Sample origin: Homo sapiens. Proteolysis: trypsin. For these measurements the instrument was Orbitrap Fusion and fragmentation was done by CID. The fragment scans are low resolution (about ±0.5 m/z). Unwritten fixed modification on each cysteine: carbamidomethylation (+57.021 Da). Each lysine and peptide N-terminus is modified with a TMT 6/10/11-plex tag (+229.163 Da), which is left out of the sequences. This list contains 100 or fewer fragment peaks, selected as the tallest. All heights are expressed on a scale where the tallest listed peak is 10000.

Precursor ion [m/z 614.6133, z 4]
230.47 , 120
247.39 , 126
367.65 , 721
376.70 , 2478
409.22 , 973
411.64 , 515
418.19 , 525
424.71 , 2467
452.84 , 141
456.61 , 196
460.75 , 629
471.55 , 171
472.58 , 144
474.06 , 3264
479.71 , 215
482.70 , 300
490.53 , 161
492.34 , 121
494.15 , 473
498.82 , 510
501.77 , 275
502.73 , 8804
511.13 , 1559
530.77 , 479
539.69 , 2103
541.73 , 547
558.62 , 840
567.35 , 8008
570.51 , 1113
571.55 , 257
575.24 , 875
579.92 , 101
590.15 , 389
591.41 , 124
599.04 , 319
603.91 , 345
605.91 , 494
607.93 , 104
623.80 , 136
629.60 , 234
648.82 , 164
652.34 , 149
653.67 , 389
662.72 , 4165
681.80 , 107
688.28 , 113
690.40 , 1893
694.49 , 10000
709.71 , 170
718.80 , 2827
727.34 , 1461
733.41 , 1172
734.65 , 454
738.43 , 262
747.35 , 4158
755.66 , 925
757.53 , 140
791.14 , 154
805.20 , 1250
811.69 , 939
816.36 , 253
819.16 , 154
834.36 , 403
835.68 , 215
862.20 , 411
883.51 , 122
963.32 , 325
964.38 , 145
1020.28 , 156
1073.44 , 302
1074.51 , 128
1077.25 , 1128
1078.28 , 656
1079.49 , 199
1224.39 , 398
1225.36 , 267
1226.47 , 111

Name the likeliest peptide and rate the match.
- LGAVYTEGGFVEGVNKK	0.90

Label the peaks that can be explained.
- y5++, 502.73
- y6++, 567.35
- b11++ or y14+++, 662.72
- y10++, 747.35
- y4++, 474.06
- y9++, 718.80
- y3++, 424.71
- b9++, 539.69
- y8++, 690.40
- b8++, 511.13
- b12++, 727.34
- b14++, 805.20
- y2+ or b5+, 733.41
- b4+, 570.51
- y11++, 811.69
- b13++, 755.66
- y12+++, 575.24
- b6+, 834.36
- b10-H2O++, 603.91
- b7+, 963.32
- b8-H2O++, 501.77
- b4+ isotope, 571.55
- b6-H2O+, 816.36
- b7+ isotope, 964.38

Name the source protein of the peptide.
Bile salt-activated lipase (CEL, P19835), residues 23 to 39.